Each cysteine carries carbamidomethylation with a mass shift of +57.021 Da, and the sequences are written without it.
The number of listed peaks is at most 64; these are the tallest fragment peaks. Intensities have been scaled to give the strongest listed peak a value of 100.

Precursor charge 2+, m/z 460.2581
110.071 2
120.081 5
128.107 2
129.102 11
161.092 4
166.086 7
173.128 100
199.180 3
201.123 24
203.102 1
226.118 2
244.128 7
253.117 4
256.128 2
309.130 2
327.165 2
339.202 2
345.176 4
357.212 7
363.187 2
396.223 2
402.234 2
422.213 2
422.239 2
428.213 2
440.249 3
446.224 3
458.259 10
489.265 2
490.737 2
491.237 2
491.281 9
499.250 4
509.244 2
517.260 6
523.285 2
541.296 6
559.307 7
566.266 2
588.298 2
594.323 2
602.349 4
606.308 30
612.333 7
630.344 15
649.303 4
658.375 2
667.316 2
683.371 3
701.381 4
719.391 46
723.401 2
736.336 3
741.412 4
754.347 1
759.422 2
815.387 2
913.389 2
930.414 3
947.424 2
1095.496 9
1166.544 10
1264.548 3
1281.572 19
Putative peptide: SLIDKTTAA
Estimated confidence: 0.99
Mods: none | Calculated monoisotopic mass: 918.5022 Da | From protein: U1 small nuclear ribonucleoprotein C (SNRPC, P09234) | Residues: 48-56 | Neutral mass: 918.502 Da | Order not shown by the fragments: S1-L2
Fragment ions:
110.071 2 n/a
120.081 5 n/a
128.107 2 n/a
129.102 11 n/a
161.092 4 y(2)
166.086 7 n/a
173.128 100 a(2)
199.180 3 n/a
201.123 24 b(2)
203.102 1 internal TT
226.118 2 n/a
244.128 7 y(3)-H2O
253.117 4 n/a
256.128 2 n/a
309.130 2 n/a
327.165 2 n/a
339.202 2 n/a
345.176 4 y(4)-H2O
357.212 7 internal IDK
363.187 2 y(4)
396.223 2 n/a
402.234 2 internal KTTA
422.213 2 n/a
422.239 2 n/a
428.213 2 n/a
440.249 3 n/a
446.224 3 internal DKTT
458.259 10 internal IDKT
489.265 2 n/a
490.737 2 n/a
491.237 2 n/a
491.281 9 y(5)
499.250 4 n/a
509.244 2 n/a
517.260 6 n/a
523.285 2 n/a
541.296 6 n/a
559.307 7 n/a
566.266 2 n/a
588.298 2 y(6)-H2O
594.323 2 n/a
602.349 4 n/a
606.308 30 y(6)
612.333 7 n/a
630.344 15 n/a
649.303 4 n/a
658.375 2 b(6)
667.316 2 n/a
683.371 3 n/a
701.381 4 y(7)-H2O
719.391 46 y(7)
723.401 2 n/a
736.336 3 n/a
741.412 4 b(7)-H2O
754.347 1 n/a
759.422 2 b(7)
815.387 2 n/a
913.389 2 n/a
930.414 3 n/a
947.424 2 n/a
1095.496 9 n/a
1166.544 10 n/a
1264.548 3 n/a
1281.572 19 n/a

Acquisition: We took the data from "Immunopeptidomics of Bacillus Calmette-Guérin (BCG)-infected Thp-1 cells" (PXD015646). Experimental condition: organism: Homo sapiens infected with Mycobacterium bovis BCG; strain: THP-1; material: macrophage-like cells (PMA-differentiated); treatment: infection with BCG-GFP; extract: HLA class I-bound peptides (W6/32 immunoprecipitation); fraction: pooled even HPLC fractions. The peptides were not produced by a protease digestion step. The peptides were measured on Orbitrap Fusion Lumos.